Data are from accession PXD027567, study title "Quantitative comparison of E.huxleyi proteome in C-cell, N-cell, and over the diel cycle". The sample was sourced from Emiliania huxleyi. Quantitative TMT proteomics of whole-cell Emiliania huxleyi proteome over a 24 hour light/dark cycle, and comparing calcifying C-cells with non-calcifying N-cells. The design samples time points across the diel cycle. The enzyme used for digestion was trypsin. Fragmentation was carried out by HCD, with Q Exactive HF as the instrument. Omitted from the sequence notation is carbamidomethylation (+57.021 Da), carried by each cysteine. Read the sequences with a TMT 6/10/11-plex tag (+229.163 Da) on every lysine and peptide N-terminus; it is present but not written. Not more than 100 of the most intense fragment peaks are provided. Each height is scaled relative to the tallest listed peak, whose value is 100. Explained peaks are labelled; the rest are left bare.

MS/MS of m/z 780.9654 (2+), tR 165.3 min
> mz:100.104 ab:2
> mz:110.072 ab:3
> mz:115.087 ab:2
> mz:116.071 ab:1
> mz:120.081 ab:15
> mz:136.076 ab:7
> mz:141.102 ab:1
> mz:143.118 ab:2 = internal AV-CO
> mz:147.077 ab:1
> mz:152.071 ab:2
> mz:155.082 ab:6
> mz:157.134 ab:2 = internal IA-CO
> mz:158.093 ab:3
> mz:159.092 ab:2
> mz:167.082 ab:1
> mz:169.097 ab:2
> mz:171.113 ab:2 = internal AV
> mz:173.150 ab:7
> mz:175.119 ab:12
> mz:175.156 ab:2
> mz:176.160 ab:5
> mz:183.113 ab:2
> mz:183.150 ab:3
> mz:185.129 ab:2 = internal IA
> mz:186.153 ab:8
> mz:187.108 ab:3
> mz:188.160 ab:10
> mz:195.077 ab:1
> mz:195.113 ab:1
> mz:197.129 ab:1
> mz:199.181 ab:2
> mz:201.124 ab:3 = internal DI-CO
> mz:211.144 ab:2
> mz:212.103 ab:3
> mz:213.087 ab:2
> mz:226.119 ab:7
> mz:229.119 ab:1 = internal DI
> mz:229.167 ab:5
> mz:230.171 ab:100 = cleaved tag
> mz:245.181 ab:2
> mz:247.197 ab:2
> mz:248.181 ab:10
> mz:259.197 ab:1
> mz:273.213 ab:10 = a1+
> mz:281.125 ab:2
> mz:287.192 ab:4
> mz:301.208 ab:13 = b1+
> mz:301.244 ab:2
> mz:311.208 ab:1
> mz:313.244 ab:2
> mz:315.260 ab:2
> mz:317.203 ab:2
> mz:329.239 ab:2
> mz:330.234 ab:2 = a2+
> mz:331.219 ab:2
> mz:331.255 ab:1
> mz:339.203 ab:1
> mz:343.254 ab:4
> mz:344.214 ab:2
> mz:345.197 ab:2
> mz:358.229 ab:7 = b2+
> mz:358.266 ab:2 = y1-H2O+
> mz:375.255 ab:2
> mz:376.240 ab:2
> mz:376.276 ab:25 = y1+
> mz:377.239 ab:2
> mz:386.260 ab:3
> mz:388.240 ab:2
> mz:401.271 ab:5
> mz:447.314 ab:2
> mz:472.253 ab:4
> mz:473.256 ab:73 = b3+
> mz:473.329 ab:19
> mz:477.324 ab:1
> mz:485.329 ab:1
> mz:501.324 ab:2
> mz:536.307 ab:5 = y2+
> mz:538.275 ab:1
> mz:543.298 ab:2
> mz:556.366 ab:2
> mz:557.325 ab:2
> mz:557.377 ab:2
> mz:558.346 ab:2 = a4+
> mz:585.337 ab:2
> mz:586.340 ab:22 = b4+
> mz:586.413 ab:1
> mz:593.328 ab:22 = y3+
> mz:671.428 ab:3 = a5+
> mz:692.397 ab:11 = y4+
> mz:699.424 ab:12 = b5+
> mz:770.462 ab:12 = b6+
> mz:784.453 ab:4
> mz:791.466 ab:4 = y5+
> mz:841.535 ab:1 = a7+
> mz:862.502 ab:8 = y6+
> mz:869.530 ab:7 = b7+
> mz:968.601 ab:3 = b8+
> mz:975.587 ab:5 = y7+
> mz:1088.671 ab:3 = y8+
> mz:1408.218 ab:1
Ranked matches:
1. AGDIIAVVGCK (prob. 0.99)
Modified residues: only the fixed ones
Molecular formula: C63[13C]8H123N15[15N]2O19S
Monoisotopic mass: 1559.9111 Da
Protein match: Tr-type G domain-containing protein (EHUX00137_LOCUS10795, A0A7S3RYX1)
Taxon: Emiliania huxleyi
Measured neutral mass: 1559.916 Da